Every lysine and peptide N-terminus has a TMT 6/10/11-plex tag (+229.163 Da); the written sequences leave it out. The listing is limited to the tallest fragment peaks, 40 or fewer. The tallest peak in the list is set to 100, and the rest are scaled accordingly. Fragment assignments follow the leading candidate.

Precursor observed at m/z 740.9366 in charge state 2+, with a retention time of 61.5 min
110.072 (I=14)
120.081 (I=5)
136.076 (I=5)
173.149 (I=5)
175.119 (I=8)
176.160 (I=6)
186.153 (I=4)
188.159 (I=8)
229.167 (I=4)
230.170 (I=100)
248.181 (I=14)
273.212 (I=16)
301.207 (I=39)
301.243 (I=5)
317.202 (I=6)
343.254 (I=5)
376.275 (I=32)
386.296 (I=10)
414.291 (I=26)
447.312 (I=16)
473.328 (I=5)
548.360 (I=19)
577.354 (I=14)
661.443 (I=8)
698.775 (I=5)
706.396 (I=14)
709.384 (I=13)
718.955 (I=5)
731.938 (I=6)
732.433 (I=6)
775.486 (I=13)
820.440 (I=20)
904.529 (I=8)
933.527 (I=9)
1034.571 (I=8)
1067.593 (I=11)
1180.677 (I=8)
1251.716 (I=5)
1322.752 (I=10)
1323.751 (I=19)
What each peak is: 376.275 -> y1 | 447.312 -> y2 | 548.360 -> y3 | 661.443 -> y4 | 775.486 -> y5 | 904.529 -> y6 | 1067.593 -> y7 | 1180.677 -> y8 | 301.207 -> b1 | 414.291 -> b2 | 577.354 -> b3 | 706.396 -> b4 | 820.440 -> b5 | 933.527 -> b6 | 1034.571 -> b7 | 273.212 -> a1 | 386.296 -> a2 | 731.938 -> p-H2O^2+ | 732.433 -> p-NH3^2+ | 136.076 -> Imm-Y | 230.170 -> intact tag
Sequence: ALYENLTAK
Match probability: 99%
Molecular formula: C62[13C]8H115N13[15N]2O19 | Calculated mass: 1479.8703 Da | Cleavages seen: 8 of 8 | Protein: Leucine-rich PPR motif-containing protein, mitochondrial (LRPPRC, F6YN63) | Precursor neutral mass: 1479.859 Da | Residues whose order the peaks leave open: none

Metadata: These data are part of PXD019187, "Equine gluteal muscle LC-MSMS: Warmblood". Derived from Equus caballus. Experimental condition: strain: Warmblood; material: gluteus medius muscle; mixed groups: myofibrillar myopathy and control horses in one TMT10 set; extract: RIPA buffer protein extract, tryptic peptides. Proteins were subjected to digestion with trypsin. For these measurements the instrument was Q Exactive HF.